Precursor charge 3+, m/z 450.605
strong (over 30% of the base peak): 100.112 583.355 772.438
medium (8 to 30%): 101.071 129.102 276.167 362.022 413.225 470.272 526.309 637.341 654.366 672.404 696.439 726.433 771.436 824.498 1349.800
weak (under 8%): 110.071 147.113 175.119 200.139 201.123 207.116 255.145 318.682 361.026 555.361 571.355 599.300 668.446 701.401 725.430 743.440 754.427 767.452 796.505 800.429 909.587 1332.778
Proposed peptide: ARLEILQIHTR [almost certain]
Formula: C59H104N20O16 | Share of listed intensity explained: 47% | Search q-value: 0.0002 | Protein: Cell division cycle protein 48 homolog AF_1297 (NCAV_1715, A0A2K5ATA1) | Taxon: Candidatus Nitrosocaldus | Measured neutral mass: 1348.793 Da | Order not fixed by the main ion series: A1-E4
Assigned peaks:
y1: 175.12
y2: 276.17
y3: 413.23
y3^2: 207.12
y4: 526.31
y5: 654.37
y6: 767.45
b4: 470.27
b5: 583.36
b6: 696.44
b7: 824.50
y4-NH3^2: 255.15
y5-NH3: 637.34
y5-H2O^2: 318.68
a5: 555.36
a6: 668.45
a7: 796.51
prec: 1349.80
immonium Q: 101.07
immonium H: 110.07

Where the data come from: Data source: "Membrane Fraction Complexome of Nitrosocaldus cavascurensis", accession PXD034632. Organism(s): Candidatus Nitrosocaldus cavascurensis. Recorded for this sample: material: cell membrane fraction; medium: freshwater medium with 1 mM ammonium chloride and 1 mM pyruvate; setting: bioreactor batch culture at 68 °C, pH 7.0; extract: n-dodecyl-beta-D-maltoside solubilized membrane proteins, blue-native PAGE gel bands. The digestion used trypsin. Spectra from Q Exactive HF. The peak lists were processed by MaxQuant, which moves fragments of known charge to their 1+ m/z.